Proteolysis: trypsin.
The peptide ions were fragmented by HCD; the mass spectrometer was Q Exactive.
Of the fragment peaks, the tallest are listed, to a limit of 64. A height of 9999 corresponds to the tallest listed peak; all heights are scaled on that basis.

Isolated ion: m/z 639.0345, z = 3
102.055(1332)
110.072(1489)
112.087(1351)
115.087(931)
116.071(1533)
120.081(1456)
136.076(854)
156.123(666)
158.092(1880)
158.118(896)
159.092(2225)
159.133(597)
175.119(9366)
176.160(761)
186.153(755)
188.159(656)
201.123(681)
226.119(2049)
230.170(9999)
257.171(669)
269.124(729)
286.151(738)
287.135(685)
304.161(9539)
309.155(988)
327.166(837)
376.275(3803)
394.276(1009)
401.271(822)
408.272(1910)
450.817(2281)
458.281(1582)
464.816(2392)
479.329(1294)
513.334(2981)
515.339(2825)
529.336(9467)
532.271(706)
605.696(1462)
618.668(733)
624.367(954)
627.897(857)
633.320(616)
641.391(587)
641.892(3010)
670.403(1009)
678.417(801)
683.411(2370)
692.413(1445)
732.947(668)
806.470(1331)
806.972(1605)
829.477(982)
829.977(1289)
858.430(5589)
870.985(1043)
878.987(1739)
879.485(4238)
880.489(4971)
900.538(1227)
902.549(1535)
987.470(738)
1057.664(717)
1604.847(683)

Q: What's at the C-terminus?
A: The residue is arginine (R).

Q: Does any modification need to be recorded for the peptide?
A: Affirmative: a TMT 6/10/11-plex tag on the N-terminus, succinylation on K1 and a TMT 6/10/11-plex tag on K2.

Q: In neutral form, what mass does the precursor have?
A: Neutral mass = 3 × (m/z − 1.00728) = 1914.082 Da.

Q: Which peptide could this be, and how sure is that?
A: [+229.1629]-K[+100.0160]K[+229.1629]LEPQTVEER
Probability: 0.90

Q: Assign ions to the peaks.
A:
imm. E	102.06
imm. R-NH3	112.09
y1-NH3	158.09
y1	175.12
internal TV	201.12
internal PQ	226.12
cleaved tag	230.17
y2-H2O	286.15
y2-NH3	287.14
y2	304.16
internal PQT-H2O	309.16
internal PQT	327.17
b2(2+)	408.27
b1	458.28
b3(2+)	464.82
b4(2+)	529.34
y4	532.27
y5	633.32
b6(2+)	641.89
b7-H2O(2+)	683.41
b7(2+)	692.41
b8-H2O(2+)	732.95
b9(2+)	806.47
b9(2+) M+1	806.97
y7	858.43
b10(2+)	870.99
y8	987.47
b4	1057.66